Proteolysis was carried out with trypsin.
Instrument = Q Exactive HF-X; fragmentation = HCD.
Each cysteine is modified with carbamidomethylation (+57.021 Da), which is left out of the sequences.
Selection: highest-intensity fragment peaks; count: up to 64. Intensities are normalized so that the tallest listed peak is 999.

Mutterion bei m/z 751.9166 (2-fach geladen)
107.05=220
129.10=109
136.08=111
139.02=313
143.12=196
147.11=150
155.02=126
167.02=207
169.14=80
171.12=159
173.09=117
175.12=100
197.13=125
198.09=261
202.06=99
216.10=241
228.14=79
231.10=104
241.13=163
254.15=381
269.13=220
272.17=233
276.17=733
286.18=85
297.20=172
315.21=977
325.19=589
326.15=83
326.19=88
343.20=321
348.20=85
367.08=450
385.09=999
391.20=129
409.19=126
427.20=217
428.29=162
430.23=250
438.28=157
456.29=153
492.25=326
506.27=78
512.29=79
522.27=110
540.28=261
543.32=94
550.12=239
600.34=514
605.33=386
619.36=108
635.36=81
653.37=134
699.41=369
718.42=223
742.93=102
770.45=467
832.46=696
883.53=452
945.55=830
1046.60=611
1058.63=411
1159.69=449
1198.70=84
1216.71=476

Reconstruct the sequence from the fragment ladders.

The precursor m/z of 751.9166 at charge 2+ translates to a neutral mass of 1501.819 Da.

The y-ion series, read from the C-terminus, with a start of 19.018 (water plus a proton):
y1 175.12: +156.10 = R
y2 276.17: +101.05 = T
y3 391.20: +115.03 = D
y4 492.25: +101.05 = T
y5 605.33: +113.08 = L/I
y6 718.42: +113.09 = L/I
y7 832.46: +114.04 = N
y8 945.55: +113.09 = L/I
y9 1058.63: +113.08 = L/I
y10 1159.69: +101.06 = T
y11 1216.71: +57.02 = G
From the last y ion to the intact peptide (MH+): 286.12 = a gap of unknown composition

Reading, N- to C-terminus: [286.12 Da]GTLLNLLTDTR (unresolved stretches are given as masses). Read L as L or I.

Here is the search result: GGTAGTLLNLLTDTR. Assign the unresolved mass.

GGTA accounts for the 286.12 gap (calc. 286.128).
Calculated mass 1501.810 Da; observed 1501.819 Da.

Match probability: 0.90
Matched peaks: y8 945.55, y2 276.17, y7 832.46, y11-NH3^2 600.34, y11 1216.71, y10 1159.69, y9 1058.63, y5 605.33, y4 492.25, b3-H2O 198.09, b7-H2O 540.28, b3 216.10, y6 718.42, b4-H2O 269.13, b6-H2O 427.20, b8-H2O 653.37, y3 391.20, y1 175.12, y11-H2O 1198.70, b5-H2O 326.15
Probable co-eluting peptide: GLTALYLAVGLDPAK/2 at m/z 751.45, with y1 147.11, b2 171.12, b3 272.17, y3 315.21, b4 343.20, y4 430.23, y5 543.32, b6 619.36, y7 699.41, y8 770.45, y9 883.53, y10 1046.60